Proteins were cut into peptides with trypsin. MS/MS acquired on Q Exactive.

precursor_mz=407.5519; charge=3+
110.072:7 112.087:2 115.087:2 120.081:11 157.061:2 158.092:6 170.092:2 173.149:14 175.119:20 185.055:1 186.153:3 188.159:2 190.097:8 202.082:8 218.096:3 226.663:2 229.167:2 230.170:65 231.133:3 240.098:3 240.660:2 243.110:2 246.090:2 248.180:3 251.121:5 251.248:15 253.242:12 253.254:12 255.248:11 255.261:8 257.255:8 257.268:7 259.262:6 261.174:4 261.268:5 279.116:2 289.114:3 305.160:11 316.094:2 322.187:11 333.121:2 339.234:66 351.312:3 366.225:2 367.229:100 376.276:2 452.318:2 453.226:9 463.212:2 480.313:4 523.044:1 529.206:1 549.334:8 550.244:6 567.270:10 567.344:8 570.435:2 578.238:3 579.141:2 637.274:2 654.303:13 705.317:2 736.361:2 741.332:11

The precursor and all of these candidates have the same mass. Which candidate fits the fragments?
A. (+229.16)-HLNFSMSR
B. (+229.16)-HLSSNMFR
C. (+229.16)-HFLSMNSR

Option B. The matched b and y ions number 5 for A, 10 for B and 2 for C.

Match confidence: very strong
Matched peaks: 110.072 is imm. H, 112.087 is imm. R-NH3, 120.081 is imm. F, 158.092 is y(1)-NH3, 175.119 is y(1), 202.082 is int(SN), 218.096 is int(NM-CO), 230.170 is whole tag, 240.660 is b(2)++, 246.090 is int(NM), 251.121 is int(MF-CO), 279.116 is int(MF), 289.114 is int(SSN), 305.160 is y(2)-NH3, 322.187 is y(2), 333.121 is int(SNM), 339.234 is a(1), 367.229 is b(1), 452.318 is a(2), 453.226 is y(3), 480.313 is b(2), 549.334 is b(3)-H2O, 550.244 is y(4)-NH3, 567.270 is y(4), 567.344 is b(3), 637.274 is y(5)-NH3, 654.303 is y(5), 741.332 is y(6)